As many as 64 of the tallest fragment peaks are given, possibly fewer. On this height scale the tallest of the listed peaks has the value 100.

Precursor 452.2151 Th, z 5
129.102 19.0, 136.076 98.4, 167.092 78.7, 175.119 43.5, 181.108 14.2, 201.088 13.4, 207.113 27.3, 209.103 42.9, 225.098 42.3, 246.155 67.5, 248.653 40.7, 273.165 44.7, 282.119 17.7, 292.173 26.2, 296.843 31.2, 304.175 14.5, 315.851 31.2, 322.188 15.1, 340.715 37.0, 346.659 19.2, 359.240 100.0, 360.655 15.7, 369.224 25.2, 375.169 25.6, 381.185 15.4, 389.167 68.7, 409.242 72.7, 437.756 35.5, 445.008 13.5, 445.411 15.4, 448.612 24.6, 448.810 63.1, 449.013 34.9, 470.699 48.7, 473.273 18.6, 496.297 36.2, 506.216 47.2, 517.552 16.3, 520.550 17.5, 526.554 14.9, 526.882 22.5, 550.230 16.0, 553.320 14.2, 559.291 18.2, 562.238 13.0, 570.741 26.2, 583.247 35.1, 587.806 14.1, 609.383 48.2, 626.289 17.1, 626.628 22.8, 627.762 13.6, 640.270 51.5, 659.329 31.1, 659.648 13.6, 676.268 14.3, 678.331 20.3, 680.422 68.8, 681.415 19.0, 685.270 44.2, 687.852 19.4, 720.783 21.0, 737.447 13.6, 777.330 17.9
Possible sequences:
1. HSGVSDH[Carbamidomethyl]YAENDAHALHLAR [0.45]
2. HSGVSD[Carbamidomethyl]HYAENDAHALHLAR [0.20]
3. other [0.35]
The peaks do not settle the modification site.
Assigned peaks (first sequence):
| m/z | ion |
|---|---|
| 136.076 | imm. Y |
| 175.119 | y1 |
| 181.108 | int. AH-CO |
| 201.088 | int. AE |
| 209.103 | int. AH |
| 225.098 | b2 |
| 246.155 | y2 |
| 248.653 | y4++ |
| 273.165 | y7+++ |
| 282.119 | b3 |
| 296.843 | y8+++ |
| 322.188 | int. HAL |
| 340.715 | y6++ |
| 359.240 | y3 |
| 381.185 | b4 |
| 389.167 | b7++ |
| 409.242 | y7++ |
| 448.612 | precursor-H2O^5 |
| 448.810 | precursor-NH3^5 |
| 449.013 | precursor-NH3^5 13C |
| 470.699 | b8++ |
| 496.297 | y4 |
| 506.216 | b9++ |
| 526.554 | b14+++ |
| 550.230 | b15+++ |
| 559.291 | y10++ |
| 570.741 | b10++ |
| 583.247 | b6 |
| 609.383 | y5 |
| 626.289 | y16+++ |
| 626.628 | y16+++ 13C |
| 627.762 | b11++ |
| 659.329 | y12++ |
| 676.268 | b12-H2O++ |
| 678.331 | y18+++ |
| 680.422 | y6 |
| 685.270 | b12++ |
| 720.783 | b13++ |
| 777.330 | b7 |

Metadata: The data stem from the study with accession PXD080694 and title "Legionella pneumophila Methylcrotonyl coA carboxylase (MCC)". The study covers Legionella pneumophila subsp. pneumophila and Legionella pneumophila subsp. pneumophila str. Philadelphia 1. Digestion enzyme: trypsin. Which instrument? Orbitrap Exploris 240.